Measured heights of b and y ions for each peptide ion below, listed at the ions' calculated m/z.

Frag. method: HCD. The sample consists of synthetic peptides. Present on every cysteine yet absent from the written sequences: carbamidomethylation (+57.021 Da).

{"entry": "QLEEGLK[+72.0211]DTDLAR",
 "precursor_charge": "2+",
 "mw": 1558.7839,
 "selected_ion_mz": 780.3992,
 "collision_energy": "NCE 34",
 "mz": [175.119, 242.150, 371.193, 500.235, 557.257, 670.341, 985.484],
 "h": [100.0, 22.5, 12.5, 10.1, 12.3, 23.8, 23.4],
 "ann": ["y1", "b2", "b3", "b4", "b5", "b6", "b8"]}

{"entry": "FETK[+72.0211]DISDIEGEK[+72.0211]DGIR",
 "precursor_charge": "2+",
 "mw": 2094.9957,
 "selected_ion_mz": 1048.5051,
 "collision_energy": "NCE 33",
 "mz": [175.119, 277.118, 345.224, 660.367, 693.309, 846.432, 975.474, 1088.558, 1203.585, 1290.617, 1403.701, 1518.728],
 "h": [56.7, 65.0, 100.0, 29.5, 28.1, 67.3, 61.6, 47.9, 29.5, 98.6, 27.1, 24.7],
 "ann": ["y1", "b2", "y3", "y5", "b5", "y7", "y8", "y9", "y10", "y11", "y12", "y13"]}

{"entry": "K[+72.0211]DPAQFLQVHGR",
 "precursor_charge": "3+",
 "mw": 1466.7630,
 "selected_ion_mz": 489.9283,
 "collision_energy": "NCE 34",
 "mz": [175.119, 232.140, 316.150, 369.199, 468.268, 528.291, 596.326, 612.299, 634.331, 709.410, 759.367, 856.479, 984.537, 1055.574],
 "h": [100.0, 35.1, 28.3, 29.4, 31.5, 6.5, 51.0, 13.4, 24.6, 30.7, 11.2, 54.1, 13.7, 11.5],
 "ann": ["y1", "y2", "b2", "y3", "y4", "y9++", "y5", "b5", "y11++", "y6", "b6", "y7", "y8", "y9"]}

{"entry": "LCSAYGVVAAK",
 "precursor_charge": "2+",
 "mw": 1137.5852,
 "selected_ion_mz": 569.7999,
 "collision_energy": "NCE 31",
 "mz": [147.113, 218.150, 244.166, 274.122, 289.187, 354.208, 361.154, 388.255, 389.727, 432.191, 544.345, 652.276, 707.409, 751.344, 778.446, 850.413, 865.478, 921.450, 1025.508],
 "h": [32.0, 7.5, 100.0, 23.0, 11.7, 2.8, 3.8, 12.2, 0.9, 0.3, 17.5, 1.1, 12.5, 0.2, 11.3, 9.4, 34.5, 18.4, 8.1],
 "ann": ["y1", "y2", "y5++", "b2", "y3", "y7++", "b3", "y4", "y8++", "b4", "y6", "b6", "y7", "b7", "y8", "b8", "y9", "b9", "y10"]}

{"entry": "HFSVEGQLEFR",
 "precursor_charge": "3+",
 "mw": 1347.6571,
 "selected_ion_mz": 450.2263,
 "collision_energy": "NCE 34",
 "mz": [175.119, 282.661, 285.135, 300.642, 322.187, 329.153, 372.167, 393.182, 451.230, 471.235, 564.314, 600.278, 657.299, 692.373, 749.394, 785.358, 878.437],
 "h": [42.8, 1.4, 85.0, 3.6, 100.0, 0.9, 35.1, 1.9, 88.1, 45.2, 81.1, 25.5, 8.2, 6.5, 18.7, 10.2, 2.0],
 "ann": ["y1", "y4++", "b2", "b5++", "y2", "b6++", "b3", "b7++", "y3", "b4", "y4", "b5", "b6", "y5", "y6", "b7", "y7"]}

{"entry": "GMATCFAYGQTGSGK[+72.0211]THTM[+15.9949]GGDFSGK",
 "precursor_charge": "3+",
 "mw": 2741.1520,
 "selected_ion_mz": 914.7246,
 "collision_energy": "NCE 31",
 "mz": [147.113, 189.069, 204.134, 260.106, 277.134, 291.166, 361.154, 438.235, 526.727, 553.262, 610.283, 667.305, 705.820, 739.290, 749.336, 777.846, 795.340, 814.340, 828.370, 892.399, 920.910, 959.375, 1002.442, 1037.960, 1052.447, 1066.945, 1111.495, 1152.970, 1153.494, 1245.503, 1410.632, 1655.733],
 "h": [21.8, 100.0, 35.9, 35.6, 4.7, 27.9, 50.1, 66.0, 21.3, 20.5, 5.0, 48.8, 8.5, 4.9, 2.8, 31.3, 3.7, 11.7, 45.7, 10.5, 76.9, 3.2, 48.1, 23.0, 21.8, 19.9, 20.0, 4.7, 24.2, 0.9, 21.3, 7.8],
 "ann": ["y1", "b2", "y2", "b3", "y5++", "y3", "b4", "y4", "y10++", "y5", "y6", "y7", "y13++", "b7", "y14++", "y15++", "b15++", "y8", "y16++", "y17++", "y18++", "b9", "y19++", "y20++", "y10", "b20++", "y21++", "b22++", "y11", "b12", "y13", "y16"]}

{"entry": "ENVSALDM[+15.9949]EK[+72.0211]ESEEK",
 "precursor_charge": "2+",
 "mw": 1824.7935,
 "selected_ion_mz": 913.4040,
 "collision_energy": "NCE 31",
 "mz": [147.113, 244.093, 276.155, 343.161, 405.198, 430.193, 492.230, 549.237, 603.271, 606.750, 621.273, 821.389, 840.351, 950.431, 1005.419, 1097.467, 1212.494, 1325.578, 1396.615, 1483.647, 1582.715],
 "h": [46.1, 100.0, 20.4, 23.2, 2.3, 4.7, 32.6, 5.3, 3.7, 3.5, 21.1, 13.2, 2.1, 21.0, 2.6, 23.9, 15.6, 12.9, 34.2, 11.7, 4.7],
 "ann": ["y1", "b2", "y2", "b3", "y3", "b4", "y4", "y8++", "b10++", "y9++", "y5", "y6", "b14++", "y7", "b9", "y8", "y9", "y10", "y11", "y12", "y13"]}

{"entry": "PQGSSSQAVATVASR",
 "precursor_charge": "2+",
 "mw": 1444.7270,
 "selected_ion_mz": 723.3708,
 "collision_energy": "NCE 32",
 "mz": [175.119, 226.119, 262.151, 283.140, 333.188, 370.172, 432.257, 451.756, 533.304, 544.236, 604.341, 672.295, 703.410, 774.447, 842.400, 902.505, 989.537, 1076.569, 1163.601, 1220.623, 1271.623, 1348.682],
 "h": [54.1, 100.0, 10.6, 31.2, 25.3, 14.1, 32.5, 3.1, 11.6, 3.9, 26.7, 7.0, 35.0, 20.8, 3.1, 12.7, 2.6, 22.0, 1.2, 80.9, 8.7, 1.8],
 "ann": ["y1", "b2", "y2", "b3", "y3", "b4", "y4", "y9++", "y5", "b6", "y6", "b7", "y7", "y8", "b9", "y9", "y10", "y11", "y12", "y13", "b14", "y14"]}

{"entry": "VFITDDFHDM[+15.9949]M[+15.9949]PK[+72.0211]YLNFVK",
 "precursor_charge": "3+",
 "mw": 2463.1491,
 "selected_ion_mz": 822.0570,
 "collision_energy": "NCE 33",
 "mz": [147.113, 246.181, 247.144, 360.228, 507.293, 620.377, 783.440, 1080.609, 1109.513, 1109.995],
 "h": [55.2, 14.8, 100.0, 11.7, 22.6, 16.1, 20.6, 31.2, 21.7, 15.0],
 "ann": ["y1", "y2", "b2", "b3", "y4", "y5", "y6", "y8", "y17++", "b17++"]}

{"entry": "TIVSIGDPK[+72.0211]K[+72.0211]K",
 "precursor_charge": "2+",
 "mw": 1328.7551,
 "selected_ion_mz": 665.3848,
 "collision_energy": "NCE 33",
 "mz": [147.113, 215.139, 314.207, 347.229, 401.239, 465.269, 508.785, 547.345, 558.319, 644.398, 759.425, 816.446, 929.530, 1016.562, 1115.631, 1183.657],
 "h": [7.4, 70.0, 23.4, 16.0, 7.2, 2.7, 0.9, 4.2, 0.5, 100.0, 7.6, 52.5, 16.4, 48.2, 34.5, 1.6],
 "ann": ["y1", "b2", "b3", "y2", "b4", "y7++", "y8++", "y3", "y9++", "y4", "y5", "y6", "y7", "y8", "y9", "b10"]}

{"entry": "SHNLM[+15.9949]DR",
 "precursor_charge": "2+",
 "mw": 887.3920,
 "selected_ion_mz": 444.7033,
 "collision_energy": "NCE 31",
 "mz": [175.119, 225.098, 290.146, 339.141, 401.187, 437.181, 452.225, 550.265, 664.308, 714.288, 801.367],
 "h": [19.9, 100.0, 1.5, 8.3, 29.2, 6.5, 2.4, 10.8, 50.1, 2.1, 0.4],
 "ann": ["y1", "b2", "y2", "b3", "y6++", "y3", "b4", "y4", "y5", "b6", "y6"]}

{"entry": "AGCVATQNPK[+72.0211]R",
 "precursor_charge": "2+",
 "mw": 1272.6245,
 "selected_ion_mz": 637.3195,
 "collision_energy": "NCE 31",
 "mz": [129.066, 175.119, 375.235, 388.165, 443.741, 472.288, 560.250, 586.331, 714.389, 815.437, 886.474, 985.543],
 "h": [7.8, 53.5, 1.8, 9.7, 5.7, 44.9, 0.5, 31.8, 24.6, 60.0, 100.0, 34.0],
 "ann": ["b2", "y1", "y2", "b4", "y7++", "y3", "b6", "y4", "y5", "y6", "y7", "y8"]}

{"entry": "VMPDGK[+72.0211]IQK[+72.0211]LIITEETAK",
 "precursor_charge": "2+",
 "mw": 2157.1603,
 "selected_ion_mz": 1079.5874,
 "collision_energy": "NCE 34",
 "mz": [147.113, 218.150, 231.116, 319.198, 448.240, 577.283, 678.330, 791.415, 904.499, 964.533, 1017.583, 1217.699, 1345.757, 1458.841],
 "h": [41.4, 26.5, 14.6, 40.7, 32.0, 35.1, 100.0, 97.1, 57.1, 21.3, 61.6, 60.1, 75.1, 45.1],
 "ann": ["y1", "y2", "b2", "y3", "y4", "y5", "y6", "y7", "y8", "y16++", "y9", "y10", "y11", "y12"]}